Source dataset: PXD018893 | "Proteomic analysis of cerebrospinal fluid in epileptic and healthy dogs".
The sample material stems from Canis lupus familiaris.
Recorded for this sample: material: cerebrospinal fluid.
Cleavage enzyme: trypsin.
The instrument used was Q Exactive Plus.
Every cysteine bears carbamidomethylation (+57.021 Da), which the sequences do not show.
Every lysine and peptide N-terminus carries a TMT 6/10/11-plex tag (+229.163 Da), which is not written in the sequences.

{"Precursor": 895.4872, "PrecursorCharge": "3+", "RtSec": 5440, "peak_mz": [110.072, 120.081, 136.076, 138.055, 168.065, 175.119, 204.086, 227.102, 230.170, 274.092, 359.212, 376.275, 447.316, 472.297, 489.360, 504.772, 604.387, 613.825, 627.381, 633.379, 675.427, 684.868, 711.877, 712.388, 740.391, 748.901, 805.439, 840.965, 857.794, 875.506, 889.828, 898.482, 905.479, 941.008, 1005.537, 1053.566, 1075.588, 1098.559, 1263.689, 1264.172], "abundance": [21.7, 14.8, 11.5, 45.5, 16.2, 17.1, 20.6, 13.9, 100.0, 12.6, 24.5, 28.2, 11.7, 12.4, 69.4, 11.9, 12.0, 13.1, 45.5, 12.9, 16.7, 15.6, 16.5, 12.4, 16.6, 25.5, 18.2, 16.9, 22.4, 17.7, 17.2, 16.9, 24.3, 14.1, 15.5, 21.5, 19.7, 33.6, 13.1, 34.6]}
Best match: ELSAERPLNEQIAEAEADKI, very strong, 99%
Modified residues: only the fixed ones
Chemical formula: C110[13C]8H196N28[15N]2O40
Calculated mass: 2683.4434 Da
Precursor error: -1.4 ppm
Share of listed intensity explained: 54%
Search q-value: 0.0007
Specificity: one end was not made by the enzyme
Order taken from the database: S3-E10, K19-I20
Fragment matches:
230.170  whole tag
359.212  b1
472.297  b2
489.360  y2
604.387  y3
675.427  y4
684.868  b10++
740.391  b11-NH3++
748.901  b11++
805.439  b12++
840.965  b13++
875.506  y6
889.828  precursor-NH3+++
898.482  b6-NH3
905.479  b14++
941.008  b15++
1005.537  b16++
1075.588  y8
1098.559  b18++